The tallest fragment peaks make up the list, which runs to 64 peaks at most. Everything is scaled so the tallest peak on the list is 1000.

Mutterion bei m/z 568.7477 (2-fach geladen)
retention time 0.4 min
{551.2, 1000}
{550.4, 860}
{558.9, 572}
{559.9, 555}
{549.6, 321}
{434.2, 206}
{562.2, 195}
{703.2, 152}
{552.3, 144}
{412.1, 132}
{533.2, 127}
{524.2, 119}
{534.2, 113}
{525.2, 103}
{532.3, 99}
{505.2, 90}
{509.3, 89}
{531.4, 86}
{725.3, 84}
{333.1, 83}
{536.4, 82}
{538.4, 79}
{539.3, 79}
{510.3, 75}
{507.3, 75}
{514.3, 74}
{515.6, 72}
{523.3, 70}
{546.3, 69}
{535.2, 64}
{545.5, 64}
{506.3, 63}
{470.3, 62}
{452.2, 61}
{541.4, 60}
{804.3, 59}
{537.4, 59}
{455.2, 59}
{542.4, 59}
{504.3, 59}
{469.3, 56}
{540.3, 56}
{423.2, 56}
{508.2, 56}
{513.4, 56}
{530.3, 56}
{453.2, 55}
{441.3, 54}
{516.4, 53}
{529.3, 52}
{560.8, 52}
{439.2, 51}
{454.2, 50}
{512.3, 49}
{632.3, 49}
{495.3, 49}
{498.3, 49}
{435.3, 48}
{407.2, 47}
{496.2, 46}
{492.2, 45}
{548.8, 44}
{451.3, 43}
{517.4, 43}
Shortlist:
1. [-17.0265]-QGNEYGATTGR - 99%
Elemental formula: C46H69N15O19; Monoisotopic mass: 1135.4894 Da; Mass error: -7.5 ppm; Explained intensity: 14%; Backbone bonds with an ion: 5 of 10; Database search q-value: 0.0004; Observed mass: 1135.481 Da
Assignments: y4 at 434.2; y6 at 562.2; b7 at 703.2; b4 at 412.1; y5 at 505.2; y7 at 725.3; y3 at 333.1; b8 at 804.3; b6 at 632.3; y4 iso1 at 435.3

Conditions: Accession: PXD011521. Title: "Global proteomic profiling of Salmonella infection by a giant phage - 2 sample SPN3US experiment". Cells pelleted and boiled in SDS buffer; SDS-PAGE with six gel slices per lane; TCEP reduction, iodoacetamide alkylation, trypsin digestion; label-free HPLC-ESI-MS/MS on an LTQ Orbitrap Velos Pro. Protein digestion was performed with trypsin. The experiment used LTQ Orbitrap Velos as its mass spectrometer. Fragment m/z values are accurate only to about 0.5.